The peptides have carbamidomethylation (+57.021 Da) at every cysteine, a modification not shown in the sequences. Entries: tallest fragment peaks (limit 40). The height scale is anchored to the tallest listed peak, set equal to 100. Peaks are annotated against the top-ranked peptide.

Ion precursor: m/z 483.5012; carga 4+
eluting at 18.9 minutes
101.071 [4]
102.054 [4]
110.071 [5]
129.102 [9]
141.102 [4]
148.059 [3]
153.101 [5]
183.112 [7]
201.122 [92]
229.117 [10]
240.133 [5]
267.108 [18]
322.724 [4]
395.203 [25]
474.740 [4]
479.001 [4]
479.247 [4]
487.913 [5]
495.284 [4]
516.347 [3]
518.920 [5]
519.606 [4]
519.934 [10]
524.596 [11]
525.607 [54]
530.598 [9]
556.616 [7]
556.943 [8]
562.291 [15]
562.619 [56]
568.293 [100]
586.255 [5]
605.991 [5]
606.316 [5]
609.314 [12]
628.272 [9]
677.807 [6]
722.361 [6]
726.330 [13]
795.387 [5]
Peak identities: 101.071 immonium Q | 102.054 immonium E | 201.122 a2 | 229.117 b2 | 322.724 y5^2 | 479.001 precursor-H2O^4 | 479.247 precursor-NH3^4 | 495.284 y8^2 | 516.347 y4 | 525.607 y13^3 | 568.293 y14^3 | 605.991 y15^3
Rank 1: DLQGRDEQSEEKKKQL, fairly confident, 90%
Molecular formula: C79H135N25O31; Protein: Myosin-9 (MYH9, P35579); Location: 1572-1587; Organism: Homo sapiens; Observed mass: 1929.976 Da; Residues the ladder does not order: G4-Q8, S9-E11, K13-L16

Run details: The analysed material came from Homo sapiens. Peptide fragmentation: HCD.